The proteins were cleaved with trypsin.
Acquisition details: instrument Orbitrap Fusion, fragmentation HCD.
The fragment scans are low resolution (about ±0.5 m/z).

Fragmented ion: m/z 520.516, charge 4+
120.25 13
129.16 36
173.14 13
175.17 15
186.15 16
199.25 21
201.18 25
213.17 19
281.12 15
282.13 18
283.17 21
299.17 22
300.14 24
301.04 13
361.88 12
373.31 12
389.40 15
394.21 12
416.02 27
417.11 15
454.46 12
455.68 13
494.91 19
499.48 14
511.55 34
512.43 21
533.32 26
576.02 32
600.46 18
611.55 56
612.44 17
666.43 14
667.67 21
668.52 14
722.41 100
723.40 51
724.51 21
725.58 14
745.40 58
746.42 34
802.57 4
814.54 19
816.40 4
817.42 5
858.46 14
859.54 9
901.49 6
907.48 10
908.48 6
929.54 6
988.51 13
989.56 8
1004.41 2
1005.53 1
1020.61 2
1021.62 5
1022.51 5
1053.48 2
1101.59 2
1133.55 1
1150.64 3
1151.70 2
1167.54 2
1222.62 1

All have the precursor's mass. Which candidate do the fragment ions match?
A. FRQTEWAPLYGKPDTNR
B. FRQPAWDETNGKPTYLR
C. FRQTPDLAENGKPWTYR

C (FRQTPDLAENGKPWTYR). b and y ions that find a matching peak: 3 for A, 6 for B and 17 for C.

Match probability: 99%
Annotated peaks: imm F at 120.25, y1 at 175.17, y5(2+) at 361.88, b6(2+) at 373.31, y7(2+) at 454.46, y8(2+) at 511.55, b4 at 533.32, y9(2+) at 576.02, y10(2+) at 611.55, y5 at 722.41, y5+i at 723.40, b6 at 745.40, b6+i at 746.42, b7 at 858.46, b7+i at 859.54, y7 at 907.48, y7+i at 908.48, b8 at 929.54, y8-NH3 at 1004.41, y8-NH3+i at 1005.53, y8 at 1021.62, y9 at 1150.64, y9+i at 1151.70